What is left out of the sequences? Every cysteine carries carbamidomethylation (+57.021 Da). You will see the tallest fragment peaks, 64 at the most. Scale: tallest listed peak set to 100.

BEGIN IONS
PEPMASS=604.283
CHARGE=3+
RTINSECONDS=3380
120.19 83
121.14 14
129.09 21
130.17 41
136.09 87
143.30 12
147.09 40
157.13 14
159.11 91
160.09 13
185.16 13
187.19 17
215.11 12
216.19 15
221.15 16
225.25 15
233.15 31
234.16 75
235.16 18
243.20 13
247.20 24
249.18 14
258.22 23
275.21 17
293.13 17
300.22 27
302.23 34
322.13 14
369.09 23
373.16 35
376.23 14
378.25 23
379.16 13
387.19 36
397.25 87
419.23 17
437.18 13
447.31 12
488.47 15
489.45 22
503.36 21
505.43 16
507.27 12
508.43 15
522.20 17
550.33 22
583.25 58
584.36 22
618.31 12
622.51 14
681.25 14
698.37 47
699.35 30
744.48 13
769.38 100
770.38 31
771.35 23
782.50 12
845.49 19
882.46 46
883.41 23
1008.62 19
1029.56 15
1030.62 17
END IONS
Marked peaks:
m/z 120.19: imm(F)
m/z 129.09: y1-H2O
m/z 136.09: imm(Y)
m/z 147.09: y1
m/z 159.11: imm(W)
m/z 216.19: y2-H2O
m/z 234.16: y2
m/z 258.22: b3
m/z 387.19: b4
m/z 397.25: y3
m/z 550.33: b5
m/z 583.25: y4
m/z 584.36: y4 iso1
m/z 681.25: b6
m/z 698.37: y5
m/z 769.38: y6
m/z 770.38: y6 iso1
m/z 782.50: b7
m/z 882.46: y7
m/z 883.41: y7 iso1
m/z 1029.56: y8
Top candidate: SGIEYMTFLADWYSK, 99%
Modifications: none
Chemical formula: C85H119N17O25S
Monoisotopic mass: 1809.8284 Da
Share of listed intensity explained: 54%
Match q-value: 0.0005
Neutral mass: 1809.827 Da
Stretches of unproven order: S1-I3

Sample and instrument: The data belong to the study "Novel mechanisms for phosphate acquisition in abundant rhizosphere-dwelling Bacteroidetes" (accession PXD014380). Derived from Flavobacterium sp. 316. Conditions of this sample: strain: DSM2064 (UW101); treatment: phosphate replete; dose: 1.4 mM KH2PO4; medium: Minimal A medium with glucose. Digested with trypsin. Acquisition was done on Orbitrap Fusion ETD. Fragment masses are of low resolution, good to about 0.5 m/z.